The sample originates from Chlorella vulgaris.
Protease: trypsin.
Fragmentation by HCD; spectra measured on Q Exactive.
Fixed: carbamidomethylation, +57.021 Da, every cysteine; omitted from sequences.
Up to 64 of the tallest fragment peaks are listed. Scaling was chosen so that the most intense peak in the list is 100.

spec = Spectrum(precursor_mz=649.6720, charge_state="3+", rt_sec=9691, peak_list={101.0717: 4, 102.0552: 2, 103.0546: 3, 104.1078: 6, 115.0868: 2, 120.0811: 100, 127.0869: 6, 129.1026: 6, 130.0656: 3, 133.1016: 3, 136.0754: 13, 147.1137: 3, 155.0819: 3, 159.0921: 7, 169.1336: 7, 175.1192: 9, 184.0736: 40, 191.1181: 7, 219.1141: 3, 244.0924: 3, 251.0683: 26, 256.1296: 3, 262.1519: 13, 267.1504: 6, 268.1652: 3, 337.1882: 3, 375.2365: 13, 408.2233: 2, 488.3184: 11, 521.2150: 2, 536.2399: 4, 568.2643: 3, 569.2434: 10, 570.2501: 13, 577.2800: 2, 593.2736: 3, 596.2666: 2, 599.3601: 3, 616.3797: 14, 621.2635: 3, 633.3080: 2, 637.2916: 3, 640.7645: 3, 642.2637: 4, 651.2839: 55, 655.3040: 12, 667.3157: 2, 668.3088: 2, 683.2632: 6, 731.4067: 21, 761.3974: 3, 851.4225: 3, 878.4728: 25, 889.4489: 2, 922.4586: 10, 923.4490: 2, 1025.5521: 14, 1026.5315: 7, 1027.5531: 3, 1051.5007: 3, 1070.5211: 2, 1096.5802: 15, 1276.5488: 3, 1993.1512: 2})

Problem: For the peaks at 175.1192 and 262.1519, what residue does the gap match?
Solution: They sit 87.0327 apart, and that matches serine (S) (residue mass 87.0320).

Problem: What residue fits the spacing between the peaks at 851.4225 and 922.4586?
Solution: For a gap of 71.0361, the match is alanine (A), with residue mass 71.0371.

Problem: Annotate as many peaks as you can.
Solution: 175.1192 y1; 262.1519 y2; 375.2365 y3; 488.3184 y4; 616.3797 y5; 731.4067 y6; 878.4728 y7; 1025.5521 y8; 1096.5802 y9; 155.0819 b2; 256.1296 b3; 655.3040 b7; 851.4225 b9; 922.4586 b10; 599.3601 y5-NH3; 337.1882 b4-H2O; 637.2916 b7-H2O; 127.0869 a2; 191.1181 int AF-CO; 219.1141 int AF; 244.0924 int QD; 268.1652 int PVA; 101.0717 imm(Q); 120.0811 imm(F)

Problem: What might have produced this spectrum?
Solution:
1) GPTVGQDPVAFFDQLLSR 99%

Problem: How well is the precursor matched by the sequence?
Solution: Calculation gives m/z 649.6705, hence an error of +2.3 ppm.

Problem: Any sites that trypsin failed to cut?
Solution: No, none.